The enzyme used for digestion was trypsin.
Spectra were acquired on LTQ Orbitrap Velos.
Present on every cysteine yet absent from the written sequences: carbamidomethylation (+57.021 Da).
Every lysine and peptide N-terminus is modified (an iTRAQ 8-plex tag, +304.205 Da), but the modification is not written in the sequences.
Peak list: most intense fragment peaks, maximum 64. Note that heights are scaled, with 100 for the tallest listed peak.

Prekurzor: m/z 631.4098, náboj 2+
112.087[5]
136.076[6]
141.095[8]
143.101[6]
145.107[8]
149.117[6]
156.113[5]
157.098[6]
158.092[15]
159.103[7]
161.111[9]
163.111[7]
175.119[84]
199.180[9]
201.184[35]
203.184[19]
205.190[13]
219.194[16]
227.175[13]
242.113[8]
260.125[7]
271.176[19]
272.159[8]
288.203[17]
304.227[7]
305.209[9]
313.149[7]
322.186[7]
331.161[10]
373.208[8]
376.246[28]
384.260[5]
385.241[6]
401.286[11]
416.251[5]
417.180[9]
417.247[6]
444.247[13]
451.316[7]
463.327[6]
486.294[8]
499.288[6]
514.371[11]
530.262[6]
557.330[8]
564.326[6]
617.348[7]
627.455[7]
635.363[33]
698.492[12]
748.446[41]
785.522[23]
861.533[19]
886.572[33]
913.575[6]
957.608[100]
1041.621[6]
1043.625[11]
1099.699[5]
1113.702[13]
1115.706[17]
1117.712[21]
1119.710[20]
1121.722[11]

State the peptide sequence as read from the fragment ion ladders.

Precursor (2+) at m/z 631.4098: neutral mass 1260.805 Da.

y ladder, starting at 19.018 for water plus a proton, read from the C-terminus:
y1 175.119: +156.101 = R
y2 288.203: +113.084 = L/I
y3 401.286: +113.083 = L/I
y4 514.371: +113.085 = L/I
y5 627.455: +113.084 = L/I
y6 698.492: +71.037 = A
y7 785.522: +87.030 = S
y8 886.572: +101.050 = T
The whole peptide (MH+) lies 375.24 above the last y ion, matching A with the terminal +304.21

b ions read from the N-terminal end; the starting point is a proton (1.007):
b1 376.246: +375.239 = A with the terminal +304.21
b3 564.326: +188.080 = a mass that would fit G + M, or S + T
b4 635.363: +71.037 = A
b5 748.446: +113.083 = L/I
b6 861.533: +113.087 = L/I
Subtracting water and the last b ion from MH+: 382.27 = a gap that this step does not resolve

Peptide matched to the spectrum: ATSALLILR, computed mass 1260.807 Da. The mass differences alone cannot distinguish L from I.

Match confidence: confident
Assignments: imm(R-NH3) 112.087 | y1-NH3+ 158.092 | y1+ 175.119 | int. LL-CO 199.180 | int. LL 227.175 | int. TSA-H2O 242.113 | int. TSA 260.125 | y2-NH3+ 271.176 | int. SAL 272.159 | y2+ 288.203 | int. TSAL 373.208 | b1+ 376.246 | y3-NH3+ 384.260 | int. SALL 385.241 | y3+ 401.286 | y4+ 514.371 | b3+ 564.326 | b4-H2O+ 617.348 | y5+ 627.455 | b4+ 635.363 | y6+ 698.492 | b5+ 748.446 | y7+ 785.522 | b6+ 861.533 | y8+ 886.572